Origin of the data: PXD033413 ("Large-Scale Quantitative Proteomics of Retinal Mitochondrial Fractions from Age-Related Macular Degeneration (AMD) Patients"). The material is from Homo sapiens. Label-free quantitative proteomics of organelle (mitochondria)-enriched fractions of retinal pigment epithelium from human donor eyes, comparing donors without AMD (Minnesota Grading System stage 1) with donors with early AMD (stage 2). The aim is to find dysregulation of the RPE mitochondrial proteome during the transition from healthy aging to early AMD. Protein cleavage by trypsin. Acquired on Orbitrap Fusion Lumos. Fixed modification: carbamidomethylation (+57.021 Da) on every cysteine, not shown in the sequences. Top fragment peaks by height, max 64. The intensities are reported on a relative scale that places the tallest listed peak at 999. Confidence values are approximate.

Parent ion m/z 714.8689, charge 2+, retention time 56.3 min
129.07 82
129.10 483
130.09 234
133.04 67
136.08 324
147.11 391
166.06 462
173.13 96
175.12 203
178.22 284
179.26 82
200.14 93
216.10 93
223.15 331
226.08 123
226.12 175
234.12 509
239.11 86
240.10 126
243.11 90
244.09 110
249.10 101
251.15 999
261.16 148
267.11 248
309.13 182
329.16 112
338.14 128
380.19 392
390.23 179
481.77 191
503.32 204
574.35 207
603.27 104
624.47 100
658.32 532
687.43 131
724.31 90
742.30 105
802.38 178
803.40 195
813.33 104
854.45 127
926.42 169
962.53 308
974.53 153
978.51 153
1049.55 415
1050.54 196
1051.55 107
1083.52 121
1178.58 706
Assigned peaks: 129.10 y1-H2O, 130.09 y1-NH3, 133.04 immonium C(cam), 147.11 y1, 223.15 a2, 239.11 internal HE-CO, 251.15 b2, 267.11 internal HE, 338.14 internal HEA, 380.19 b3, 390.23 y4, 503.32 y5, 574.35 y6, 658.32 y12²⁺, 742.30 b6, 926.42 b8, 978.51 y9, 1049.55 y10, 1178.58 y11
Shortlist:
1. IHEACMLALGSVK	very high
Elemental formula: C61H105N17O18S2
Calculated mass: 1427.7265 Da
Bonds covered: 9 of 12
Precursor neutral mass: 1427.723 Da
Residues whose order the peaks leave open: C5-M6, G10-V12